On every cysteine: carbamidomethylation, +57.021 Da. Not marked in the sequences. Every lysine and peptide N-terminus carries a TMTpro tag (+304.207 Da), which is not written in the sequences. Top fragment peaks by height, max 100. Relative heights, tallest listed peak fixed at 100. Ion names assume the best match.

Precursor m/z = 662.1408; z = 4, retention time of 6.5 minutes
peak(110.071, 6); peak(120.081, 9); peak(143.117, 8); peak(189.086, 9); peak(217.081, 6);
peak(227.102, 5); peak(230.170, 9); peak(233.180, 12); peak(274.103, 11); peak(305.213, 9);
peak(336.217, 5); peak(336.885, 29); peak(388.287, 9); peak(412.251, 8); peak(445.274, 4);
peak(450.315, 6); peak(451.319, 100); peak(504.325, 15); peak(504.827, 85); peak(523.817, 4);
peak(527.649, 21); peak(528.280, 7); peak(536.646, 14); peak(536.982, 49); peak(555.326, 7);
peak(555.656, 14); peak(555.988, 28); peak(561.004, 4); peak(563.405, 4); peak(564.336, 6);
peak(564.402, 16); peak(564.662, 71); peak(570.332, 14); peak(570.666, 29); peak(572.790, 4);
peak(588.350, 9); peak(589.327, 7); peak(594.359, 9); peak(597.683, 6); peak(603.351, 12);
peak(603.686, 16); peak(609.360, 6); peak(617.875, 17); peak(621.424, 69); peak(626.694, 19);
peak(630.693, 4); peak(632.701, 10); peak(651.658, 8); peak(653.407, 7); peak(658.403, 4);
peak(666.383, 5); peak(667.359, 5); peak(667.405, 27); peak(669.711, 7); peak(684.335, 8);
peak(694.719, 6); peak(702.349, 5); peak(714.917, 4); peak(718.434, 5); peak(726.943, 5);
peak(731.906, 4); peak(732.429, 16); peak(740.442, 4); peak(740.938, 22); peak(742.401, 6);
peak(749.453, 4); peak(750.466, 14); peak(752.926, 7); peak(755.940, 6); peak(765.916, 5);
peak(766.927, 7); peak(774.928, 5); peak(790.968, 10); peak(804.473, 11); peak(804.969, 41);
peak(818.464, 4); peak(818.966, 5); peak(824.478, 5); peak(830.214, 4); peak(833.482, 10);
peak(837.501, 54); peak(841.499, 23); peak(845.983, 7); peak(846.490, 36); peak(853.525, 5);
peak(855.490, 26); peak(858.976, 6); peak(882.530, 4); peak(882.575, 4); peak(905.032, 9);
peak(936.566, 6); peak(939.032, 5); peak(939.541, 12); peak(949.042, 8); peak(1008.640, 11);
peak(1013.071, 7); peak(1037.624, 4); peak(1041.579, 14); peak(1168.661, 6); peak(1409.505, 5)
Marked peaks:
y1: 451.319
y2: 564.402
y3: 621.424
y4: 750.466
y5: 837.501
y6: 936.566
y7: 1037.624
b3: 1008.640
b3^2+: 504.827
b3^3+: 336.885
b5^2+: 617.875
b5^3+: 412.251
b6^2+: 667.405
b6^3+: 445.274
b7^2+: 740.938
b8^2+: 804.969
b8^3+: 536.982
b9^2+: 855.490
b9^3+: 570.666
b10^2+: 905.032
b10^3+: 603.686
b11^3+: 632.701
b12^2+: 1013.071
b13^2+: 1041.579
b13^3+: 694.719
b5-NH3^2+: 609.360
b6-H2O^2+: 658.403
b9-H2O^2+: 846.490
b11-H2O^2+: 939.541
int. SE-CO: 189.086
int. SE: 217.081
int. PE: 227.102
int. SEG: 274.103
int. PEVFQT: 702.349
imm. F: 120.081
whole tag: 305.213
Call: RKDPEVFQTVSEGLK 99%
PTMs: only the fixed ones | Formula: C100[13C]21H200N24[15N]6O34 | Backbone bonds with an ion: 11 of 14 | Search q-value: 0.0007 | Species: Homo sapiens | Precursor neutral mass: 2644.534 Da | Residues whose order the peaks leave open: R1-D3, P4-E5

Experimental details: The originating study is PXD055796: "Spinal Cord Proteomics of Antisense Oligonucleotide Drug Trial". Origin (species): Homo sapiens. Experimental condition: run type: fraction series; material: spinal cord tissue; extract: high-pH reversed-phase peptide fraction; fraction: 06. Digest: trypsin. Fragmentation was carried out by HCD, with Orbitrap Astral as the instrument.